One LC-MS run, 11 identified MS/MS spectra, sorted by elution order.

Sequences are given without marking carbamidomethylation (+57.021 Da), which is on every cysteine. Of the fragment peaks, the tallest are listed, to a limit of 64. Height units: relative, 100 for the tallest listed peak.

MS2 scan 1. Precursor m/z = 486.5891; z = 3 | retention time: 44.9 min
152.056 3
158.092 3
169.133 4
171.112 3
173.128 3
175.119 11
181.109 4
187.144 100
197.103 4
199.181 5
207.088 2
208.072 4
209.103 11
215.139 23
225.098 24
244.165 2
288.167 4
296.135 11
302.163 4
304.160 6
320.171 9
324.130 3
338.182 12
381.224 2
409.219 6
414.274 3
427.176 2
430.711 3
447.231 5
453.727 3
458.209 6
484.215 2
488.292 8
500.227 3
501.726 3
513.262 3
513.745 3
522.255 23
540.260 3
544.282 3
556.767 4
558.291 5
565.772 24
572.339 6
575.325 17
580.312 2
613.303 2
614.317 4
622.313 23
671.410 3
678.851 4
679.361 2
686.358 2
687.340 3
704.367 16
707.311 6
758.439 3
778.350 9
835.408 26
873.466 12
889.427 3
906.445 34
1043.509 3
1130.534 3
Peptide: TLISHAMESGQRK (0.99)
Monoisotopic mass: 1456.7456 Da
Organism: Ruegeria pomeroyi
Peak identities: 488.292 y4+ | 575.325 y5+ | 288.167 y5++ | 704.367 y6+ | 835.408 y7+ | 906.445 y8+ | 453.727 y8++ | 1043.509 y9+ | 522.255 y9++ | 1130.534 y10+ | 565.772 y10++ | 622.313 y11++ | 678.851 y12++ | 215.139 b2+ | 686.358 y6-H2O+ | 687.340 y6-NH3+ | 889.427 y8-NH3+ | 513.745 y9-NH3++ | 556.767 y10-H2O++ | 613.303 y11-H2O++ | 187.144 a2+ | 181.109 int. HA-CO | 197.103 int. SH-CO | 207.088 int. SH-H2O | 209.103 int. HA | 225.098 int. SH | 296.135 int. SHA | 320.171 int. ISH-H2O | 338.182 int. ISH | 409.219 int. ISHA | 427.176 int. SHAM

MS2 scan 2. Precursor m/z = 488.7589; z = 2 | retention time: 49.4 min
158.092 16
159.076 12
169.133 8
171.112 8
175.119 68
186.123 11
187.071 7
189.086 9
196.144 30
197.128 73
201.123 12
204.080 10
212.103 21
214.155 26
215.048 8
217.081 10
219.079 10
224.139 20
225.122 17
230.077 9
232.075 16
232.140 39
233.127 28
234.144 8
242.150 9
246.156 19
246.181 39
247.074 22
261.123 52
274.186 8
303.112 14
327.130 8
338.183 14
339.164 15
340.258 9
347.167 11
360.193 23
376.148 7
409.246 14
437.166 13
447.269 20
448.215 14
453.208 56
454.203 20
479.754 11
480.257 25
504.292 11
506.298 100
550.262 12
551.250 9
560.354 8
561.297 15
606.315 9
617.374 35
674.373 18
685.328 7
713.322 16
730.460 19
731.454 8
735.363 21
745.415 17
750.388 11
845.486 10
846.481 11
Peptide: QLNDPYVK (0.99)
Monoisotopic mass: 975.5025 Da
Organism: Ruegeria pomeroyi
Peak identities: 246.181 y2+ | 409.246 y3+ | 506.298 y4+ | 735.363 y6+ | 242.150 b2+ | 224.139 b2-H2O+ | 225.122 b2-NH3+ | 338.183 b3-H2O+ | 339.164 b3-NH3+ | 453.208 b4-H2O+ | 550.262 b5-H2O+ | 551.250 b5-NH3+ | 713.322 b6-H2O+ | 214.155 a2+ | 479.754 parent-H2O++ | 327.130 int. NDP | 360.193 int. PYV | 376.148 int. DPY
Further peaks fit a co-eluting peptide: MDLGISGKR/2 at m/z 488.77, with 175.119 y1+ | 247.074 b2+ | 447.269 y4+ | 560.354 y5+ | 617.374 y6+ | 730.460 y7+ | 845.486 y8+

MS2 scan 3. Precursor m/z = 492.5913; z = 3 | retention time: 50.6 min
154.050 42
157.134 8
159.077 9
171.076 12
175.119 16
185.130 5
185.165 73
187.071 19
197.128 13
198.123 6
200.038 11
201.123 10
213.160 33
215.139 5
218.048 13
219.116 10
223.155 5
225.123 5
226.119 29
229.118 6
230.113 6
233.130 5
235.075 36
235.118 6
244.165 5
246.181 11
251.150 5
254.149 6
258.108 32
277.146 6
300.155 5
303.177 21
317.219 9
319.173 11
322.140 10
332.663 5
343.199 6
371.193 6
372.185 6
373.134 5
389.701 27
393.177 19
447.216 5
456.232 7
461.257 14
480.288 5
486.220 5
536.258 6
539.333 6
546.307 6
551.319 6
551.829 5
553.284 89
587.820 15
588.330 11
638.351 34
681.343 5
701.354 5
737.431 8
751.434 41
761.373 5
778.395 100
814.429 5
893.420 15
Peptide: VLAGEIDPQPHSGR (0.99)
Monoisotopic mass: 1474.7528 Da
Organism: Ruegeria pomeroyi
Peak identities: 175.119 y1+ | 319.173 y3+ | 456.232 y4+ | 553.284 y5+ | 277.146 y5++ | 681.343 y6+ | 778.395 y7+ | 389.701 y7++ | 893.420 y8+ | 447.216 y8++ | 213.160 b2+ | 536.258 y5-NH3+ | 332.663 y6-NH3++ | 761.373 y7-NH3+ | 185.165 a2+ | 157.134 int. LA-CO | 159.077 int. GE-CO | 185.130 int. LA | 187.071 int. GE | 198.123 int. PQ-CO | 201.123 int. ID-CO | 226.119 int. PQ | 229.118 int. ID | 235.118 int. PH | 258.108 int. AGE | 300.155 int. GEI | 371.193 int. LAGE

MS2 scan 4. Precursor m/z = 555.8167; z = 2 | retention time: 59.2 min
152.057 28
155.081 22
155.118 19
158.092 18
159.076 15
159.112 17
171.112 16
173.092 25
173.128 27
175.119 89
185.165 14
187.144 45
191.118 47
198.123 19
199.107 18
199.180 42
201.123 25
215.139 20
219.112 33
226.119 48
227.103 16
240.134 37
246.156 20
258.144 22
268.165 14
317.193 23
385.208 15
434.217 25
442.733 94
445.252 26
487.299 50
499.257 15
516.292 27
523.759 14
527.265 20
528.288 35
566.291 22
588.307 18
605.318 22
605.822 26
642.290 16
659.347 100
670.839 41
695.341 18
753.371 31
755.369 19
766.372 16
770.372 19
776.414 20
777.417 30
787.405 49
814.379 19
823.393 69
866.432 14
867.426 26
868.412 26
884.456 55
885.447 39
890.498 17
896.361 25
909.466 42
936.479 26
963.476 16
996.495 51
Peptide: LLPQGDGALAR (0.99)
Monoisotopic mass: 1109.6193 Da
Organism: Ruegeria pomeroyi
Peak identities: 175.119 y1+ | 246.156 y2+ | 487.299 y5+ | 659.347 y7+ | 787.405 y8+ | 884.456 y9+ | 442.733 y9++ | 158.092 y1-NH3+ | 770.372 y8-NH3+ | 867.426 y9-NH3+ | 434.217 y9-NH3++ | 199.180 a2+

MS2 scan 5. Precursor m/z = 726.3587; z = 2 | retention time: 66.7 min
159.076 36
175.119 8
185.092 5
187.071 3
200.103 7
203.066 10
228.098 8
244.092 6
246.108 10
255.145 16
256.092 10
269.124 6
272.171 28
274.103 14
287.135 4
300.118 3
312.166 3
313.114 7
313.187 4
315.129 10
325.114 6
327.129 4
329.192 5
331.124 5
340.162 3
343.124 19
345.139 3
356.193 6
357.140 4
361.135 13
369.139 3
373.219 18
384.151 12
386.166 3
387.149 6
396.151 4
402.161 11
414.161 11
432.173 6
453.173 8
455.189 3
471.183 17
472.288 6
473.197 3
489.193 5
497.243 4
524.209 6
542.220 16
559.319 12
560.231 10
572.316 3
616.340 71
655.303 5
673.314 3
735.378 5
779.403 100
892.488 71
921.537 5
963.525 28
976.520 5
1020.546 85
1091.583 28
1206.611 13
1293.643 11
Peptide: SASDAGALYGSVTPR (0.99)
Monoisotopic mass: 1450.7052 Da
Organism: Ruegeria pomeroyi
Peak identities: 175.119 y1+ | 272.171 y2+ | 373.219 y3+ | 472.288 y4+ | 559.319 y5+ | 616.340 y6+ | 779.403 y7+ | 892.488 y8+ | 963.525 y9+ | 1020.546 y10+ | 1091.583 y11+ | 1206.611 y12+ | 1293.643 y13+ | 159.076 b2+ | 246.108 b3+ | 361.135 b4+ | 432.173 b5+ | 489.193 b6+ | 560.231 b7+ | 673.314 b8+ | 255.145 y2-NH3+ | 356.193 y3-NH3+ | 228.098 b3-H2O+ | 343.124 b4-H2O+ | 414.161 b5-H2O+ | 471.183 b6-H2O+ | 542.220 b7-H2O+ | 655.303 b8-H2O+ | 187.071 int. DA | 200.103 int. AGA | 203.066 int. SD | 244.092 int. DAG | 256.092 int. ASD-H2O | 274.103 int. ASD | 313.187 int. AGAL | 315.129 int. DAGA | 331.124 int. SDAG | 345.139 int. ASDA

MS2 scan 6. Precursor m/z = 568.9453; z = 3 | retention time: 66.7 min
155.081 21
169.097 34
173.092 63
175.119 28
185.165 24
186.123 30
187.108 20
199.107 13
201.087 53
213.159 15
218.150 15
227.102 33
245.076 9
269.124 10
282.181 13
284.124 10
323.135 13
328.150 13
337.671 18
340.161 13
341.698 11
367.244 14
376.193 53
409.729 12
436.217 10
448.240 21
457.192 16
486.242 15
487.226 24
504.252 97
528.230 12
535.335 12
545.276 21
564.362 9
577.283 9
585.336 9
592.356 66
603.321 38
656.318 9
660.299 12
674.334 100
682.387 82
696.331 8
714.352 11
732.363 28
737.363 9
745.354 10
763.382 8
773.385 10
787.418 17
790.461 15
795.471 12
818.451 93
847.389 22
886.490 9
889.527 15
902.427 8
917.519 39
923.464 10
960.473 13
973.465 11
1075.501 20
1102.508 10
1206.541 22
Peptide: AEIGKMDLDEVQSNR (0.99)
Monoisotopic mass: 1703.8148 Da
Organism: Ruegeria pomeroyi
Peak identities: 175.119 y1+ | 376.193 y3+ | 504.252 y4+ | 603.321 y5+ | 732.363 y6+ | 847.389 y7+ | 960.473 y8+ | 1075.501 y9+ | 1206.541 y10+ | 696.331 y12++ | 201.087 b2+ | 745.354 b7+ | 973.465 b9+ | 1102.508 b10+ | 486.242 y4-H2O+ | 487.226 y4-NH3+ | 714.352 y6-H2O+ | 656.318 b12-H2O++ | 173.092 a2+
Further peaks fit a co-eluting peptide: RPLPAGPEVLPETEAK/3 at m/z 568.65, with 218.150 y2+ | 367.244 b3+ | 448.240 y4+ | 535.335 b5+ | 577.283 y5+ | 592.356 b6+ | 674.334 y6+ | 787.418 y7+ | 818.451 b8+ | 886.490 y8+ | 917.519 b9+

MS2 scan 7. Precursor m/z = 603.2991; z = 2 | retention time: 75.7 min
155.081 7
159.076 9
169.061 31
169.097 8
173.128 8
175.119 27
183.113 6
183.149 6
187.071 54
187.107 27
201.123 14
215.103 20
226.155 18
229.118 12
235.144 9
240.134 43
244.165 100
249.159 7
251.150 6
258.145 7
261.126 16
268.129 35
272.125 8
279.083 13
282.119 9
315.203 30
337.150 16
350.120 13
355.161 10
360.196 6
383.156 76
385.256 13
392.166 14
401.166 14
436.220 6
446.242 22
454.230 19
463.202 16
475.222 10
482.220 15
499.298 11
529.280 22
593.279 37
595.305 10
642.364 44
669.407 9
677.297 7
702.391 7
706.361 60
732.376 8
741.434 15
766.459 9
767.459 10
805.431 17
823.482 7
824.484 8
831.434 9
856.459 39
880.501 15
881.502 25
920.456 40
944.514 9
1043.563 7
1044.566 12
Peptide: EGVDVIM[+15.9949]MAPK (0.95)
Monoisotopic mass: 1204.5832 Da
Organism: Ruegeria pomeroyi
Peak identities: 244.165 y2+ | 315.203 y3+ | 446.242 y4+ | 593.279 y5+ | 706.361 y6+ | 805.431 y7+ | 920.456 y8+ | 187.071 b2+ | 401.166 b4+ | 226.155 y2-H2O+ | 529.280 y5-CH4SO+ | 642.364 y6-CH4SO+ | 741.434 y7-CH4SO+ | 856.459 y8-CH4SO+ | 169.061 b2-H2O+ | 268.129 b3-H2O+ | 383.156 b4-H2O+ | 482.220 b5-H2O+ | 595.305 b6-H2O+ | 159.076 a2+ | 258.145 a3+ | 169.097 int. AP | 187.107 int. VD-CO | 215.103 int. VD | 261.126 int. IM[+15.9949] | 272.125 int. GVD | 279.083 int. M[+15.9949]M | 350.120 int. M[+15.9949]MA | 360.196 int. VIM[+15.9949] | 392.166 int. IM[+15.9949]M | 463.202 int. IM[+15.9949]MA | 475.222 int. DVIM[+15.9949]

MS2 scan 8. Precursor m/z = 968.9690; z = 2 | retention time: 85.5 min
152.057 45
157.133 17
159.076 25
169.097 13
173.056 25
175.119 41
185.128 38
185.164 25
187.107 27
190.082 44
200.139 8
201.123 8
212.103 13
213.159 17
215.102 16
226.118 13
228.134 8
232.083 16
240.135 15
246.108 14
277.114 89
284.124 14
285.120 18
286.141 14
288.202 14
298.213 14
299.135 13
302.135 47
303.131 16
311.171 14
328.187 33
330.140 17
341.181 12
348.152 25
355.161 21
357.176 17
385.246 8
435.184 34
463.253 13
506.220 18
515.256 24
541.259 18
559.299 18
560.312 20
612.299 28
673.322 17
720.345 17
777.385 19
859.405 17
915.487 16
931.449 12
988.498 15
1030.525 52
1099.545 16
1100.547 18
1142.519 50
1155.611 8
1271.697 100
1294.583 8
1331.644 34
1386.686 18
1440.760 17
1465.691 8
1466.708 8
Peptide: IALSSTM[+15.9949]GPGVSVDVASASGN selected as M+1 (0.90)
Monoisotopic mass: 1934.9255 Da
Peak identities: 190.082 y2+ | 277.114 y3+ | 348.152 y4+ | 435.184 y5+ | 506.220 y6+ | 185.128 b2+ | 298.213 b3+ | 385.246 b4+ | 777.385 b8+ | 931.449 b10+ | 1030.525 b11+ | 1331.644 b14+ | 173.056 y2-NH3+ | 330.140 y4-H2O+ | 1099.545 b12-H2O+ | 157.133 a2+ | 212.103 int. GPG | 246.108 int. SAS | 284.124 int. SVD-H2O | 286.141 int. DVA | 302.135 int. SVD | 303.131 int. SASG | 311.171 int. GPGV | 341.181 int. PGVS | 1100.547 b12-H2O+ isotope

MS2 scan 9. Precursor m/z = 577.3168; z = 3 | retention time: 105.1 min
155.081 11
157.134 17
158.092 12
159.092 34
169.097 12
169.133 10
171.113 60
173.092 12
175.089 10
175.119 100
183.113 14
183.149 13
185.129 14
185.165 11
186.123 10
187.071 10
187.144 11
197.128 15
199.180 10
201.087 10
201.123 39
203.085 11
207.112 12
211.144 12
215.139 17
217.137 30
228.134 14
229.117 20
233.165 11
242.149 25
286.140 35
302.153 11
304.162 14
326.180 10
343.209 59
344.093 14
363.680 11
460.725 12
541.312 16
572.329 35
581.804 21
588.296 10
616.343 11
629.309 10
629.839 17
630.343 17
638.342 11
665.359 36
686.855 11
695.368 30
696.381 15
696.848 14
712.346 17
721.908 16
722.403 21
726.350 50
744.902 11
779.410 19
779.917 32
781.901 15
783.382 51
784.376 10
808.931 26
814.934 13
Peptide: LGAVNLSAQMVDSLRR (0.90)
Monoisotopic mass: 1728.9305 Da
Organism: Ruegeria pomeroyi
Peak identities: 175.119 y1+ | 581.804 y10++ | 638.342 y11++ | 695.368 y12++ | 744.902 y13++ | 808.931 y15++ | 171.113 b2+ | 242.149 b3+ | 158.092 y1-NH3+ | 629.839 y11-NH3++ | 686.855 y12-NH3++ | 228.134 int. GAV | 630.343 y11-NH3++ isotope

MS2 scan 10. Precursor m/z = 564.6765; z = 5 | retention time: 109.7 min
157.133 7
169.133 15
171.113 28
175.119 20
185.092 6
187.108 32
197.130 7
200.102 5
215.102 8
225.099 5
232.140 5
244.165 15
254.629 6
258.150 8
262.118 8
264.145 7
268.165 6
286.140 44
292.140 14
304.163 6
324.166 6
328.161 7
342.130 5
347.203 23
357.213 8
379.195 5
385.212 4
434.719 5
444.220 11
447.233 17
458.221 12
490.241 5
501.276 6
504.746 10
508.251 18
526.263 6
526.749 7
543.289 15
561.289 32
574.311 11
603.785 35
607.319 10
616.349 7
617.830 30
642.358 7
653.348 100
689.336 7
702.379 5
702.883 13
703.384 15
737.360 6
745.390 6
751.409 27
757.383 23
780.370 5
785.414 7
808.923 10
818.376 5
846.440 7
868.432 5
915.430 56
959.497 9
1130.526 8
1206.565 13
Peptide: GLDVPSVSHVFNFDVPGHPEDYVHR (0.90)
Monoisotopic mass: 2818.3463 Da
Organism: Ruegeria pomeroyi
Peak identities: 175.119 y1+ | 574.311 y4+ | 689.336 y5+ | 818.376 y6+ | 915.430 y7+ | 458.221 y7++ | 526.749 y8++ | 1206.565 y10+ | 603.785 y10++ | 171.113 b2+ | 286.140 b3+ | 385.212 b4+ | 357.213 a4+ | 292.140 int. PGH | 324.166 int. VSH | 342.130 int. PED | 508.251 int. VFNF | 607.319 int. PSVSHV

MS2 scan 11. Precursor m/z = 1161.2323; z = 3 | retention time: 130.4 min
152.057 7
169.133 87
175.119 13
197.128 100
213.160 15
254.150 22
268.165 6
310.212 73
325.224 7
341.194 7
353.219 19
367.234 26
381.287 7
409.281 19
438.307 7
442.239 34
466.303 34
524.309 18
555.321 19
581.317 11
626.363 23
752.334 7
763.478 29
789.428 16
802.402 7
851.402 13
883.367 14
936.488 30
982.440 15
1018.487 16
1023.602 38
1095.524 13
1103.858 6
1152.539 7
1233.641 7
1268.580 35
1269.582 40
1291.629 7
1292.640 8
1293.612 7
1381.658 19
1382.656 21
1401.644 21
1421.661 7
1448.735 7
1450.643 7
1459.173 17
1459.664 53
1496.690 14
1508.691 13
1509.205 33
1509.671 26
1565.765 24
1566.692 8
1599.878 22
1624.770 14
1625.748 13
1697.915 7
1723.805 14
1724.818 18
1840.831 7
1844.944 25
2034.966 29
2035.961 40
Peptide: GVPVLVDGSQGAVHMPVDVQDLGCDFYAITGHK (0.99)
Monoisotopic mass: 3480.6806 Da
Organism: Ruegeria pomeroyi
Peak identities: 341.194 y3+ | 442.239 y4+ | 555.321 y5+ | 626.363 y6+ | 789.428 y7+ | 936.488 y8+ | 1268.580 y11+ | 1381.658 y12+ | 1496.690 y13+ | 1624.770 y14+ | 1723.805 y15+ | 2034.966 y18+ | 1401.644 y26++ | 1459.173 y27++ | 1508.691 y28++ | 254.150 b3+ | 353.219 b4+ | 466.303 b5+ | 1450.643 y27-NH3++ | 325.224 a4+ | 438.307 a5+ | 310.212 int. PVL | 409.281 int. VPVL | 524.309 int. PVLVD | 1269.582 y11+ isotope | 1382.656 y12+ isotope | 1459.664 y27++ isotope | 1509.205 y28++ isotope | 1724.818 y15+ isotope | 2035.961 y18+ isotope

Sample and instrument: Species in the dataset: Alteromonas macleodii and Ruegeria pomeroyi DSS-3. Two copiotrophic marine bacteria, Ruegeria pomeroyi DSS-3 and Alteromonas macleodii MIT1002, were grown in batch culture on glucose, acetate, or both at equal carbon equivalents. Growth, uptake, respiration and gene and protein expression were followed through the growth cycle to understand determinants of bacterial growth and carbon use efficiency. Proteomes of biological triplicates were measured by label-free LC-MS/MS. Experimental condition: strain: DSS-3; material: cells; medium: glucose + acetate. The protease used was trypsin. The mass spectrometer used for acquisition was Orbitrap Fusion.